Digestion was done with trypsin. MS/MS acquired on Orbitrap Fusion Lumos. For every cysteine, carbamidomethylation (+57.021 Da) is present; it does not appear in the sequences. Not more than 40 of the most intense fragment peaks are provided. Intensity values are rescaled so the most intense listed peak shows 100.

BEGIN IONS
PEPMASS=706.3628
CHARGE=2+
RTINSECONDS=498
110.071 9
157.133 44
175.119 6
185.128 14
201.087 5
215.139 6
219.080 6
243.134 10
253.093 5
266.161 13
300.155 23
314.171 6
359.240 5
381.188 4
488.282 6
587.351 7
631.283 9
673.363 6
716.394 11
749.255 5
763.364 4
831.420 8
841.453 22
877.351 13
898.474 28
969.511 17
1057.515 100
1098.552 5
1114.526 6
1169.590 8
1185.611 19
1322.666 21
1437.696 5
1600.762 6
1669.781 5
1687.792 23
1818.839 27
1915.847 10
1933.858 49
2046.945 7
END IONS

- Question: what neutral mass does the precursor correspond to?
  Applying (m/z − 1.00728) × 2 yields 1410.711 Da.

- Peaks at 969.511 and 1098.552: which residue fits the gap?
  A difference of 129.041 is observed; it matches glutamate (E), residue mass 129.043.

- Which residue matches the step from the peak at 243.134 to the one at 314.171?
  The separation is 71.037, consistent with alanine (A) at residue mass 71.037.

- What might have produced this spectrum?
  LEAEAGPAGELAGAR (0.99)

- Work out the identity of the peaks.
  y(1) at 175.119, y(7) at 673.363, y(9) at 841.453, y(10) at 898.474, y(11) at 969.511, y(12) at 1098.552, y(13) at 1169.590, b(2) at 243.134, b(3) at 314.171, a(2) at 215.139

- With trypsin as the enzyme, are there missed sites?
  Missed cleavages: none.